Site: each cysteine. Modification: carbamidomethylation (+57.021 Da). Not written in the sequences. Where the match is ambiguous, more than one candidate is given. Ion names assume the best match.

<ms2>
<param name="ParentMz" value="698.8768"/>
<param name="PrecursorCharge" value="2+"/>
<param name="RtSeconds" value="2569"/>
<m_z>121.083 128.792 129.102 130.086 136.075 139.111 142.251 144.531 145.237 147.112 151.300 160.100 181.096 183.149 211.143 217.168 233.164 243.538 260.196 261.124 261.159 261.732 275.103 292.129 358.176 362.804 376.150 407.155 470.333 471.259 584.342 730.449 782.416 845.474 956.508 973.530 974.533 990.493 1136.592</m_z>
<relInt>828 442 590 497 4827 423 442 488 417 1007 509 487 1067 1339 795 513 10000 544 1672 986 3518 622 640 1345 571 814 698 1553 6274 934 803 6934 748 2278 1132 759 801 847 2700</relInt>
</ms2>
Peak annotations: 129.10: y1-H2O | 130.09: y1-NH3 | 136.08: imm. Y | 147.11: y1 | 183.15: int(PI-CO) | 211.14: int(PI) | 233.16: a2 | 260.20: y2 | 261.12: int(PY) | 261.16: b2 | 292.13: int(YQ) | 358.18: int(PYP) | 376.15: int(DPY) | 407.16: int(YQD) | 470.33: y4 | 471.26: int(PYPI) | 584.34: int(PYPIL) | 730.45: y6 | 845.47: y7 | 956.51: y8-NH3 | 973.53: y8 | 974.53: y8 13C | 1136.59: y9
Peptide: FIYQDPYPILK
Certainty: very strong
Modified residues: none
Monoisotopic mass: 1395.7438 Da
Bonds covered: 7 of 10
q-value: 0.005
Protein's organism: Flavobacterium johnsoniae
Order not fixed by the main ion series: F1-I2, P6-Y7, P8-I9

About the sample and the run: Sample origin: Flavobacterium johnsoniae UW101. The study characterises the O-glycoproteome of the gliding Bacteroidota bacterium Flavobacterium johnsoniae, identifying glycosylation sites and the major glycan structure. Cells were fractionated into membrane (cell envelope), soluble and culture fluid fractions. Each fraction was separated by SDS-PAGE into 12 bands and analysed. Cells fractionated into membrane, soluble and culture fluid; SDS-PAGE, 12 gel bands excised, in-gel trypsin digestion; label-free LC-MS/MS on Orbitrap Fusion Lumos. The sample: strain: UW101; extract: SDS-PAGE gel bands, trypsin digest. Proteins were cut into peptides with trypsin. The instrument used was Orbitrap Fusion Lumos.